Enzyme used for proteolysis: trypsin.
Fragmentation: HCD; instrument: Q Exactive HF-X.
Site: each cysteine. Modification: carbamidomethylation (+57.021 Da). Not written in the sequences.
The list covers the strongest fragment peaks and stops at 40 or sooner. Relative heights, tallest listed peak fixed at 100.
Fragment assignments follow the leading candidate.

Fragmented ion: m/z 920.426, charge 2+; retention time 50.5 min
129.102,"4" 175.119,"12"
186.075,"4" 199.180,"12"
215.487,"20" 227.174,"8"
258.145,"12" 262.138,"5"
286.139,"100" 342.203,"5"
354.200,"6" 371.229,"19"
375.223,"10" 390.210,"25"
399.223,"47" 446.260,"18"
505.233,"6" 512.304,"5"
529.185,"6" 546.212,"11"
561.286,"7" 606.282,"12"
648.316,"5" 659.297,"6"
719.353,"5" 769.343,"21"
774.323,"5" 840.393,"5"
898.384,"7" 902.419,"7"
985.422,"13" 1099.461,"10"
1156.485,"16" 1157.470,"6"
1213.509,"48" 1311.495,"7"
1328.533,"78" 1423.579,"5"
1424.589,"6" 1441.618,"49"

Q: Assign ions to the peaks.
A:
- 175.119: y1
- 199.180: II-CO internal
- 227.174: II internal
- 258.145: a3
- 286.139: b3
- 342.203: DII internal
- 371.229: a4
- 390.210: y3
- 399.223: b4
- 505.233: y4
- 512.304: b5
- 606.282: y5
- 769.343: y6
- 898.384: y7
- 985.422: y8
- 1099.461: y9
- 1156.485: y10
- 1213.509: y11
- 1311.495: y12-NH3
- 1328.533: y12
- 1424.589: y13-NH3
- 1441.618: y13

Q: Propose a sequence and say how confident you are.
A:
1. GDIIIDGGNSEYTDSQR (secure, 99%)